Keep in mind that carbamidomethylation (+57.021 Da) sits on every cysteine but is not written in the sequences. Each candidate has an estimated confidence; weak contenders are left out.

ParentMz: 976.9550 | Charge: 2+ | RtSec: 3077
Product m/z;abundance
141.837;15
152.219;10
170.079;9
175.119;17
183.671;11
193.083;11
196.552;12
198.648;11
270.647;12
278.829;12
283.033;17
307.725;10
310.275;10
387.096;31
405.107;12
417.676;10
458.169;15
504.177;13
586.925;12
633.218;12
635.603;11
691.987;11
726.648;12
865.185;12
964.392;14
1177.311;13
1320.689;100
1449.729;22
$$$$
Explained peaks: 175.119 y1, 387.096 b3-H2O, 405.107 b3, 504.177 b4, 633.218 b5, 1320.689 y11, 1449.729 y12
Hits:
#1 ECDVEPNDTVNTIYKR [fairly high]
Mods: only the fixed ones; Monoisotopic mass: 1951.8946 Da; Explained intensity: 45%; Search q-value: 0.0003; Protein's organism: Sparus aurata; Residues the ladder does not order: E1-D3, P6-K15

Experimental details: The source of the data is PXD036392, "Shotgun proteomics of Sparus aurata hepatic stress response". Sample from Sparus aurata. Digestion enzyme: trypsin. Instrument | Q Exactive.